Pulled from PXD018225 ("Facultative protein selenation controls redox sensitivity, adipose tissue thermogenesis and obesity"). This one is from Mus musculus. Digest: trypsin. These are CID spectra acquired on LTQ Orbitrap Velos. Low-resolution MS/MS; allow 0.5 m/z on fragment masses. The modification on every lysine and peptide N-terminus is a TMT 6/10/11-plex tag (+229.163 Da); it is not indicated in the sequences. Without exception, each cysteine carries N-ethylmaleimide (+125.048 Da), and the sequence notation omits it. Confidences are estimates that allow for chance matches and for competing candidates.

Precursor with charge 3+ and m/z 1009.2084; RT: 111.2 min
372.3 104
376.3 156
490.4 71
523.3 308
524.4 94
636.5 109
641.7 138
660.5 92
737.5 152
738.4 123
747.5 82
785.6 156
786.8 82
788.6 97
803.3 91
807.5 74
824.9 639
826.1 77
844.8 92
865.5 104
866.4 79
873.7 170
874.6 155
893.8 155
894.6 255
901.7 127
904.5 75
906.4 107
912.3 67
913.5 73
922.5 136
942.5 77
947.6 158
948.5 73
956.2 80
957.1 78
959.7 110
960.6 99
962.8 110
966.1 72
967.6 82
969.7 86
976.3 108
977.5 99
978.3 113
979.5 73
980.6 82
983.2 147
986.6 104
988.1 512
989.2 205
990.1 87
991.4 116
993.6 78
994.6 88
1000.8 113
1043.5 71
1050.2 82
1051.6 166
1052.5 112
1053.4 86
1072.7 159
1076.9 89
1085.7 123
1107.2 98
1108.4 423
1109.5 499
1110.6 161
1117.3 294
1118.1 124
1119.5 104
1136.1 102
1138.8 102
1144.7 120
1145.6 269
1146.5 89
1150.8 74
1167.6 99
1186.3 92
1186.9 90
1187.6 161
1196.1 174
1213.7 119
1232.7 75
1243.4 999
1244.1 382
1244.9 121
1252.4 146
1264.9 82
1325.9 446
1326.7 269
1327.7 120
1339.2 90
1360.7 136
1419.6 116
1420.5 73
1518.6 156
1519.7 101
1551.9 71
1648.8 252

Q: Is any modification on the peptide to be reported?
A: No, none to report.

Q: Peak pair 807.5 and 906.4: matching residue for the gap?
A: The gap comes to 98.9. The residue that fits is valine (V), residue mass 99.1.

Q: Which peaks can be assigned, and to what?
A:
376.3 y1
523.3 y2
636.5 y3
737.5 y4
865.5 y6
922.5 y7
1051.6 y8
1150.8 y9
959.7 y16++
807.5 b4
906.4 b5
1108.4 b7
988.1 b15++
1109.5 b18++
1145.6 b19++
1196.1 b20++
1252.4 b21++
1325.9 b22++
904.5 y7-H2O
1043.5 b16-H2O++
1136.1 b19-H2O++
1243.4 b21-H2O++
524.4 y2 iso1

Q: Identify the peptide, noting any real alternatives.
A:
1. GYCEVTTPTLVQTQVEGGATLFK (prob. 99%)

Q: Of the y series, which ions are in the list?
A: y1, y2, y3, y4, y6, y7, y8, y9 and y16.

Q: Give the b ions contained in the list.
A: b4, b5, b7, b15, b18, b19, b20, b21 and b22.

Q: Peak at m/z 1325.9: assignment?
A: m/z 1325.9: b22++, the first 22 residues (GYCEVTTPTLVQTQVEGGATLF), charge 2+.

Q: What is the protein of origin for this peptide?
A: Asparagine--tRNA ligase, cytoplasmic (Nars1, Q8BP47), residues 275 to 297.